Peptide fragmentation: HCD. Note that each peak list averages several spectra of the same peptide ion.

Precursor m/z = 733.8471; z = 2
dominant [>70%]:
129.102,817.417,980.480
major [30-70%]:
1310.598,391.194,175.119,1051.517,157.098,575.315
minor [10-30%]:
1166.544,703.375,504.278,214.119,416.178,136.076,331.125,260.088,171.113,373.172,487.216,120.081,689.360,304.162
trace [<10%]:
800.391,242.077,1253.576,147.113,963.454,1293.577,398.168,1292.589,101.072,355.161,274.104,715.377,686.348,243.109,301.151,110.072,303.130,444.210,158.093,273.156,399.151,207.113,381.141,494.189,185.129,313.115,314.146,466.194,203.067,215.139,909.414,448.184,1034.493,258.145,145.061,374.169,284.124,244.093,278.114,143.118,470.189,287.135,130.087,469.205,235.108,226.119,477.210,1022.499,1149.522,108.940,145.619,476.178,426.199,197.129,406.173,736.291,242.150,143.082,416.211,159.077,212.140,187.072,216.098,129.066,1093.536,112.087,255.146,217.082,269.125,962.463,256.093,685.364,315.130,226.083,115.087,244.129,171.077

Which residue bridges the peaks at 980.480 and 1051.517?
Difference 71.037, in line with alanine (A) (residue mass 71.037).

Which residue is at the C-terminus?
It is arginine (R).

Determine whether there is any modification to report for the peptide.
Yes, list carbamylation on the N-terminus.

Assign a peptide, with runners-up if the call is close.
[+43.0058]-IGSDAYNQALSER
Match probability: 0.99

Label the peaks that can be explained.
129.102 a1; 817.417 y7; 980.480 y8; 1310.598 y12; 391.194 y3; 175.119 y1; 1051.517 y9; 157.098 b1; 575.315 y5; 1166.544 y10; 703.375 y6; 504.278 y4; 214.119 b2; 416.178 b4; 136.076 Y immonium; 331.125 GSDA internal; 260.088 GSD internal; 487.216 b5; 304.162 y2; 800.391 y7-NH3; 242.077 GSD-H2O internal; 1253.576 y11; 1293.577 y12-NH3; 398.168 b4-H2O; 101.072 Q immonium; 274.104 SDA internal; 686.348 y6-NH3; 243.109 NQ internal; 301.151 b3; 158.093 y1-NH3; 273.156 a3; 207.113 AY-CO internal; 185.129 AL internal; 314.146 NQA internal; 203.067 SD internal; 1034.493 y9-NH3; 145.061 GS internal; 374.169 y3-NH3; 278.114 YN internal; 287.135 y2-NH3; 469.205 b5-H2O; 235.108 AY internal; 477.210 AYNQ internal; 1149.522 y10-NH3; 406.173 YNQ internal; 159.077 DA-CO internal; 187.072 DA internal; 112.087 R-NH3 immonium; 217.082 SE internal; 962.463 y8-H2O; 256.093 SDA-H2O internal; 685.364 y6-H2O